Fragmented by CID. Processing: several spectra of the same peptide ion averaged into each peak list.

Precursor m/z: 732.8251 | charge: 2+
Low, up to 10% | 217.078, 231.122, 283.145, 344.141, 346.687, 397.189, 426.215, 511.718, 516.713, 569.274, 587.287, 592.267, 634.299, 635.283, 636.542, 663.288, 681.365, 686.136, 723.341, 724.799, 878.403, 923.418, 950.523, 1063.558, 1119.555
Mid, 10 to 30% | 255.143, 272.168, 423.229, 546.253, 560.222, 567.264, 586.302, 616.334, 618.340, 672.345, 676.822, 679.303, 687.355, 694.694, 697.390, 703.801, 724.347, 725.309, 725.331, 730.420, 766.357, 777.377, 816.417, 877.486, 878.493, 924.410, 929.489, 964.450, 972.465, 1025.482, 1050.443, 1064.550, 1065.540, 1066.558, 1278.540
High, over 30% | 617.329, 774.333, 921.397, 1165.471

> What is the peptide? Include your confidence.
WLDEFGEYYSR
Confidence: 99%
Alternatives: none

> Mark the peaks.
* 774.333 = y6
* 921.397 = y7
* 1050.443 = y8
* 1165.471 = y9
* 1278.540 = y10
* 516.713 = y8-H2O++
* 397.189 = b3-H2O
* 272.168 = a2

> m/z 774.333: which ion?
At m/z 774.333 the ion is y6, which denotes the last 6 residues (GEYYSR), charge 1+.

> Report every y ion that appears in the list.
y6, y7, y8, y9 and y10.